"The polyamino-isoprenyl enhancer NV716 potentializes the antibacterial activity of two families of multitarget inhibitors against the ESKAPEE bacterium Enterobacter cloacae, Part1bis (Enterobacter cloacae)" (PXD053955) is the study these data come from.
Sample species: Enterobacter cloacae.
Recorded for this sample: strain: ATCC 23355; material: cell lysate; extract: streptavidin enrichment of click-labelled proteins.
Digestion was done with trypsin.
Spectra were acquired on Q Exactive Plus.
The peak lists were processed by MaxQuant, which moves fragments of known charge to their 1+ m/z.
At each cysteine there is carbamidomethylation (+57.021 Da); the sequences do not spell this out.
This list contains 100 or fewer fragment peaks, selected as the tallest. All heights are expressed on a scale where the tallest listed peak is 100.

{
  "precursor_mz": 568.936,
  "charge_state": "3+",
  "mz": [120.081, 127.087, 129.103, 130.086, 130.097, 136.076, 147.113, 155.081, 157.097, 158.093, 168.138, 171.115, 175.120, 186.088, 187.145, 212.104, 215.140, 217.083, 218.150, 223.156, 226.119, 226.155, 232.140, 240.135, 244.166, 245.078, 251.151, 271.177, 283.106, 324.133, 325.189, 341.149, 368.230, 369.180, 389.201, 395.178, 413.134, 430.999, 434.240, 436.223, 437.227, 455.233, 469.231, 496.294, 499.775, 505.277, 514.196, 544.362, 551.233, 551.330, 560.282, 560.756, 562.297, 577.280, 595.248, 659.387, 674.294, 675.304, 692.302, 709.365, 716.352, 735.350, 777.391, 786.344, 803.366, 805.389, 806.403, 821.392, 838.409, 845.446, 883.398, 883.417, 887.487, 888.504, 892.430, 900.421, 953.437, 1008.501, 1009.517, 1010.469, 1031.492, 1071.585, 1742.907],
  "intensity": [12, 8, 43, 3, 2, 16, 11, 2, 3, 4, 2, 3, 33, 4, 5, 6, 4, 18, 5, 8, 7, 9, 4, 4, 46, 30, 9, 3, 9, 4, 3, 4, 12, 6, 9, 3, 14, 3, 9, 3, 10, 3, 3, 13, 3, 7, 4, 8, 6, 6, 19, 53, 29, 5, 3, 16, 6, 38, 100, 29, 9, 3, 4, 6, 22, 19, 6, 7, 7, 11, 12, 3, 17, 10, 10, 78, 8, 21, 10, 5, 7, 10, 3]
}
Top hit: PGVDHADIPQDEQQR, near certain, 99%
Elemental formula: C70H109N23O27
Explained intensity: 37%
Cleavages seen: 9 of 14
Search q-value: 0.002
Protein match: Phosphoglycolate phosphatase (gph, A0A7H8UC91)
Position in protein: 79-93
Organism: Enterobacter cloacae
Residues the ladder does not order: P1-G2, V3-D4, H5-A6, E12-Q14
Annotation:
175.120 y1
560.282 y4
675.304 y5
803.366 y6
900.421 y7
155.081 b2
369.180 b4
577.280 b6
692.302 b7
805.389 b8
158.093 y1-NH3
786.344 y6-NH3
883.398 y7-NH3
674.294 b7-H2O
127.087 a2
226.155 a3
777.391 a8
324.133 internal DHA
341.149 internal PQD